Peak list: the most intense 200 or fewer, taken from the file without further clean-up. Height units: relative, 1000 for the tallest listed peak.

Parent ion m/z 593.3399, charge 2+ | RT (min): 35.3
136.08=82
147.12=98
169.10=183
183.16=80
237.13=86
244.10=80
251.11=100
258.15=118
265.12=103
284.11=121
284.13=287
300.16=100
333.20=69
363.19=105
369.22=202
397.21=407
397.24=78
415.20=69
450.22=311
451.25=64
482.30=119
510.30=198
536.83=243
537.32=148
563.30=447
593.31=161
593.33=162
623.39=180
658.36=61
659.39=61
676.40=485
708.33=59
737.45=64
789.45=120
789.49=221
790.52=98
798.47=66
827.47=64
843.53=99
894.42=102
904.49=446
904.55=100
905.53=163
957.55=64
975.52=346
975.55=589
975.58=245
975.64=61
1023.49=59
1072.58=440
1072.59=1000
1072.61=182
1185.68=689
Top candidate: IPADLIISSEK (prob. 0.99)
Modifications: none
Elemental formula: C53H92N12O18
Calculated mass: 1184.6653 Da
Intensity explained: 58%
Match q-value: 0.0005
Measured neutral mass: 1184.665 Da
Order taken from the database: S9-E10
Marked peaks: 147.12 is y1, 183.16 is a2, 258.15 is y2-H2O, 284.13 is PAD internal, 363.19 is y3, 369.22 is a4, 397.21 is b4, 450.22 is y4, 482.30 is a5, 510.30 is b5, 563.30 is y5, 623.39 is b6, 658.36 is y6-H2O, 659.39 is y6-NH3, 676.40 is y6, 789.49 is y7, 904.49 is y8, 957.55 is y9-H2O, 975.52 is y9, 1072.59 is y10, 1185.68 is parent

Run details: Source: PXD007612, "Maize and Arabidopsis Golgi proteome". Organisms in this study: Arabidopsis thaliana and Zea mays. The peptides result from digestion with trypsin. Analysis was carried out on TripleTOF 5600.